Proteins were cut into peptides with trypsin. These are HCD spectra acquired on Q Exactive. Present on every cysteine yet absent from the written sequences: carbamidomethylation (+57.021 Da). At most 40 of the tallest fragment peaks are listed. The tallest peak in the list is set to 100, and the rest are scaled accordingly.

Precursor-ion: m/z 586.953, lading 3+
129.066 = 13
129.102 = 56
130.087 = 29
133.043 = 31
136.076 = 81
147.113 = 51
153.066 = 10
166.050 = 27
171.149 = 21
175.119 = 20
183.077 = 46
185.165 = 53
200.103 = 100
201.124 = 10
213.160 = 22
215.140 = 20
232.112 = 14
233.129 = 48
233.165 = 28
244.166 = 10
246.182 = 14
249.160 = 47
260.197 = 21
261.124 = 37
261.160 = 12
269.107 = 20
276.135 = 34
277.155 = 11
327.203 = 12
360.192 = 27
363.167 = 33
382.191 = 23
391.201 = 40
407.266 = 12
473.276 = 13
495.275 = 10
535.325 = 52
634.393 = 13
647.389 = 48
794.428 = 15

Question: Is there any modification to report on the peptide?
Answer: The answer is no.

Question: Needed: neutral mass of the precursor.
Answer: That works out to 1757.837 Da: (m/z − 1.00728) × 3.

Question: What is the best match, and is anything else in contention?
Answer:
1) AQYISDGTECVGAFLK - 99%

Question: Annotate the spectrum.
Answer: y1-H2O at 129.102; y1-NH3 at 130.087; imm C(cam) at 133.043; imm Y at 136.076; y1 at 147.113; b2-NH3 at 183.077; b2 at 200.103; y2 at 260.197; internal GAF at 276.135; b3 at 363.167; y3 at 407.266; y5 at 535.325; y6 at 634.393; y7 at 794.428

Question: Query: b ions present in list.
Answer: b2 and b3.